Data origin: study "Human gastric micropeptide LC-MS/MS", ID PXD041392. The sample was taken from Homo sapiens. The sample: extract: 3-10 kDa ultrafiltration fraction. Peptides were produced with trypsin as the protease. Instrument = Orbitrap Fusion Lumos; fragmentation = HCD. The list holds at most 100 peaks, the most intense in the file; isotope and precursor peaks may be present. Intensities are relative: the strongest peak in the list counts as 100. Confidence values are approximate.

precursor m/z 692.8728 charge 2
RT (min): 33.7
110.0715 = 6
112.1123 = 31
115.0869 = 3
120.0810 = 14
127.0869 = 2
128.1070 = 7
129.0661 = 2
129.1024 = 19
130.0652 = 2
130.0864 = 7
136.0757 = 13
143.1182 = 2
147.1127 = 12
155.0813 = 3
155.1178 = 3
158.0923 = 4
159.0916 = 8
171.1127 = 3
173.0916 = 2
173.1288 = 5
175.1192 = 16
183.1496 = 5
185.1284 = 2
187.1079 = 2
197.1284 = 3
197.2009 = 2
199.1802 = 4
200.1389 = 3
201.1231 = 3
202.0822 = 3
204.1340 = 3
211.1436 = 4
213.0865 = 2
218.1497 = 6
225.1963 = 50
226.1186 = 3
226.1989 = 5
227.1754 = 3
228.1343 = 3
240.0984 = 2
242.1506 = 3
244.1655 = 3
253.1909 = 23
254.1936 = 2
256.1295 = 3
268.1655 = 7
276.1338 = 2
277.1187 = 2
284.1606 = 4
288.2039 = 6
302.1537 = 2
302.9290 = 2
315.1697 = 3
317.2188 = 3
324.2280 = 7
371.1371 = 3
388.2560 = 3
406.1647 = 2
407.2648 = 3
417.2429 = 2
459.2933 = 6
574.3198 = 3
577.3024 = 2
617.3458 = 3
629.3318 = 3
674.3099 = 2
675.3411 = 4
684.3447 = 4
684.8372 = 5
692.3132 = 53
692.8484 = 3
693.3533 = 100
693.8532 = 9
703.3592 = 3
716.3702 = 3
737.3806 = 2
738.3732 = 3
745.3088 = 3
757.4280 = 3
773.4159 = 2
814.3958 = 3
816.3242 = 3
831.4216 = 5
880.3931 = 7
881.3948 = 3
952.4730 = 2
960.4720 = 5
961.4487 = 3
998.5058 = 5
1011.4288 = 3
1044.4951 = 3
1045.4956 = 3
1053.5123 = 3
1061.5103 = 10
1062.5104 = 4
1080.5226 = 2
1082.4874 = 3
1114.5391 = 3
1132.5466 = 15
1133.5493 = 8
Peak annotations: 147.1127 y1+ +K, 218.1497 y2+ +A, 317.2188 y3+ +V, 388.2560 y4+ +A, 459.2933 y5+ +A, 574.3198 y6+ +D, 703.3592 y7+ +E, 831.4216 y8+ +Q, 1061.5103 y10+ +TE, 1132.5466 y11+ +A, 253.1909 b2+ +[Delta:H(2)C(2)]-LL, 324.2280 b3+ +A, 129.1024 y1-H2O+, 130.0864 y1-NH3+, 200.1389 y2-H2O+, 201.1231 y2-NH3+, 814.3958 y8-NH3+, 1114.5391 y11-H2O+, 407.2648 b4-H2O+, 112.1123 a1+, 225.1963 a2+, 143.1182 internal AV-CO, 155.0813 internal AT-H2O, 171.1127 internal AV, 173.0916 internal AT, 185.1284 internal LA, 242.1506 internal AAV, 226.1989 a2+ 13C, 254.1936 b2+ 13C, 1062.5104 y10+ 13C, 1133.5493 y11+ 13C
Assignment: [Delta:H(2)C(2)]-LLATEQEDAAVAK
Conf.: fair
Other contenders: none
Measured neutral mass: 1383.731 Da